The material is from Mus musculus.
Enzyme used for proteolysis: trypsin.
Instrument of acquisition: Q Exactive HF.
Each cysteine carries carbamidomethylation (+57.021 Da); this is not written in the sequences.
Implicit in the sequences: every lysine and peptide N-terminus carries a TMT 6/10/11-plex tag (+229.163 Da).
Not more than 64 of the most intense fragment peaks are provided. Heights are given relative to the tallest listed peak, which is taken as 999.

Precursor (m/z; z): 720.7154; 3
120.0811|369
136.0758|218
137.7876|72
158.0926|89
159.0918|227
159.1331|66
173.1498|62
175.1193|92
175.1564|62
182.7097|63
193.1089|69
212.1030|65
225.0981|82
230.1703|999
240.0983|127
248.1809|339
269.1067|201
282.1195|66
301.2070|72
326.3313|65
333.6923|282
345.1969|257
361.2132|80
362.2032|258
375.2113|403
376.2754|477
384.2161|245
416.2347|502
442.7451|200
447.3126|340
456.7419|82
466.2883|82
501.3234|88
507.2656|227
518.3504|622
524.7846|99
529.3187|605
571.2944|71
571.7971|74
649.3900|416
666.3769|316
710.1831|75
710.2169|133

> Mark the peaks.
136.0758 -> immonium Y, 225.0981 -> internal SH, 230.1703 -> tag ion, 269.1067 -> internal HM, 282.1195 -> internal GSH, 333.6923 -> b4^2, 345.1969 -> b1, 375.2113 -> b5-H2O^2, 376.2754 -> y1, 384.2161 -> b5^2, 416.2347 -> b2, 447.3126 -> y2, 456.7419 -> b6-H2O^2, 501.3234 -> a3, 507.2656 -> b7-H2O^2, 518.3504 -> y3, 529.3187 -> b3, 571.2944 -> b8-H2O^2, 571.7971 -> b8-H2O^2+i, 649.3900 -> y4, 666.3769 -> b4

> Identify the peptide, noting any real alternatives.
N(+0.98)AIHTYTQAGSHMAAK
Est. probability: 0.99

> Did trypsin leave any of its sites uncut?
No, none.

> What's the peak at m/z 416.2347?
The ion b2 gives the peak at m/z 416.2347; it corresponds to the first 2 residues (NA), charge 1+.